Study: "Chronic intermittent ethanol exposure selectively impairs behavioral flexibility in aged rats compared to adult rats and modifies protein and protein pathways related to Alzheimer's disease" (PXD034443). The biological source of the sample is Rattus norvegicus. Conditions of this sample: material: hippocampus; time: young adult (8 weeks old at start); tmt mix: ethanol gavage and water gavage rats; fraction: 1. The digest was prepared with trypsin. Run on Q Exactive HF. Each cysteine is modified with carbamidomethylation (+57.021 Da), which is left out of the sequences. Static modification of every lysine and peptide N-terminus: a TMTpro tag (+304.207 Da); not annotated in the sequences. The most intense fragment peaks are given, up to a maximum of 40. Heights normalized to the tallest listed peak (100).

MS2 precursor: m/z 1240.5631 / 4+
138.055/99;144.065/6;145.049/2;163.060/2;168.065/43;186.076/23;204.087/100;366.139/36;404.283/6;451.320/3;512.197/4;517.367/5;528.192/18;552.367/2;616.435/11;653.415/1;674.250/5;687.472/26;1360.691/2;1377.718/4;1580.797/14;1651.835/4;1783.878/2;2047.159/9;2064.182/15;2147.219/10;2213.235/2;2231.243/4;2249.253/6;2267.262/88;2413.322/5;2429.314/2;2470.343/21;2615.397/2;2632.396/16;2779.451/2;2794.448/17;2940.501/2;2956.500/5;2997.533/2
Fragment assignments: 451.320 y1 | 552.367 y2 | 653.415 y3 | 1377.718 y10 | 404.283 b1 | 517.367 b2 | 616.435 b3 | 687.472 b4 | 1360.691 y10-NH3 | 138.055 oxonium HexNAc fragment | 144.065 oxonium HexNAc fragment | 168.065 oxonium HexNAc-2H2O | 186.076 oxonium HexNAc-H2O | 204.087 oxonium HexNAc | 366.139 oxonium HexHexNAc | 512.197 oxonium HexHexNAcFuc | 528.192 oxonium Hex2HexNAc | 2064.182 Y0 | 2267.262 Y1 | 2413.322 Y1+Fuc | 2470.343 Y2 | 2632.396 Y3 | 2794.448 Y4 | 2956.500 Y5
Top hit: VLVAPPSEEANTTK plus an N-glycan near 2895 Da; its composition is open
Match probability: 90%